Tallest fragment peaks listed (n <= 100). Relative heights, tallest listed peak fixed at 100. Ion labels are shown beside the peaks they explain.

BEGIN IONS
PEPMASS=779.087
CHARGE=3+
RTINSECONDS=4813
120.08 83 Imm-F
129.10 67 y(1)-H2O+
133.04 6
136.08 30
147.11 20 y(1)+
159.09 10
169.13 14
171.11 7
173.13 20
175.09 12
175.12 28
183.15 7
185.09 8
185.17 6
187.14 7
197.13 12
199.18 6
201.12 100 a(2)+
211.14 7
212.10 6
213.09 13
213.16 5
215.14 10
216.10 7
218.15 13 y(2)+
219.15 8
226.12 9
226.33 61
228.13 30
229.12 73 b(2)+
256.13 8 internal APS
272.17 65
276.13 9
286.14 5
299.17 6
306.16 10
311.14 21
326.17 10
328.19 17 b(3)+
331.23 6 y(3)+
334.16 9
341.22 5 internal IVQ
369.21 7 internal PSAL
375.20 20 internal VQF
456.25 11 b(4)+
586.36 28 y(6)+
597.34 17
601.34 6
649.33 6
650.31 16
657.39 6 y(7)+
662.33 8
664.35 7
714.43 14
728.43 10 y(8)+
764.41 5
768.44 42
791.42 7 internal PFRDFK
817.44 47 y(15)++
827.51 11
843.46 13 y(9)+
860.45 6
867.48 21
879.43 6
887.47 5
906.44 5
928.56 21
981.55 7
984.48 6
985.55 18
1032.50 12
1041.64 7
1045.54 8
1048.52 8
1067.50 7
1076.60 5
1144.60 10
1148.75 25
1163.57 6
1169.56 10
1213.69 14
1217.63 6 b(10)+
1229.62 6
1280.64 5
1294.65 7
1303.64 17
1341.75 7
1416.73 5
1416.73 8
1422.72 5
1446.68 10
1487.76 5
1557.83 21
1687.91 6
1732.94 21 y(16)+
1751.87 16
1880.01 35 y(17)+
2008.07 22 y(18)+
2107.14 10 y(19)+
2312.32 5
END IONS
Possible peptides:
- DIVQFVPFRDFKDAAPSALAK (0.99)
Chemical formula: C109H167N27O30
Theoretical neutral mass: 2334.2372 Da
Cleavages seen: 13 of 20
Source protein: Copine-6 (Cpne6, A6KH05)
Protein positions: 500-520
Neutral mass: 2334.239 Da
Residues the ladder does not order: D1-I2, P7-D10, F11-K12, P16-A18

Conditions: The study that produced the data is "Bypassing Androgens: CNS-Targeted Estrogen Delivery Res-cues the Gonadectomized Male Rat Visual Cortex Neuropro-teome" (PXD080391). The sample material stems from Rattus norvegicus. The protease used was trypsin. Mass spectrometer: Orbitrap Exploris 480.